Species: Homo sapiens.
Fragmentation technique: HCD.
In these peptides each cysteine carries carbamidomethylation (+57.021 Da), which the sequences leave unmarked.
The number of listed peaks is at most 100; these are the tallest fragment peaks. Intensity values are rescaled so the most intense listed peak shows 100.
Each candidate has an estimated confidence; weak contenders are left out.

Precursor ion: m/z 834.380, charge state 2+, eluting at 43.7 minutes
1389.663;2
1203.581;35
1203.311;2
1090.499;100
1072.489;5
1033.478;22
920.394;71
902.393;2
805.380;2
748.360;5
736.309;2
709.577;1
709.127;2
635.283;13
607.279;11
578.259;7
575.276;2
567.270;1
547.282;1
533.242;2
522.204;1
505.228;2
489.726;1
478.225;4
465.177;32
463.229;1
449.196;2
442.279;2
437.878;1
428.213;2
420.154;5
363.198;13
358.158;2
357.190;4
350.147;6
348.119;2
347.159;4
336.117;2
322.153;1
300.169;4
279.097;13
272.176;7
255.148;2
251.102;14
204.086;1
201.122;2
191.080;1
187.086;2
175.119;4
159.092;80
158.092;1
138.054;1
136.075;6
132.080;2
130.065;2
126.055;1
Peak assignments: y1 = 175.119 | y3 = 363.198 | y4 = 478.225 | y6 = 736.309 | y8 = 920.394 | y9 = 1033.478 | y10 = 1090.499 | y11 = 1203.581 | y12 = 1389.663 | b2 = 279.097 | b3 = 465.177 | b4 = 578.259 | b5 = 635.283 | b6 = 748.360 | y1-NH3 = 158.092 | y10-H2O = 1072.489 | a2 = 251.102 | internal LS = 201.122 | internal WL-CO = 272.176 | internal WL = 300.169 | internal YW-CO = 322.153 | internal YW = 350.147 | internal WLG = 357.190 | Imm-Y = 136.075 | Imm-W = 159.092
Best match: DYWLGLSPEEDSTR
How sure: firm, 99%
Mods: none
Chemical formula: C73H106N18O27
Theoretical neutral mass: 1666.7475 Da
Protein match: C-type lectin domain family 12 member A (CLEC12A, Q5QGZ9)
Position in protein: 188-201
Taxon: Homo sapiens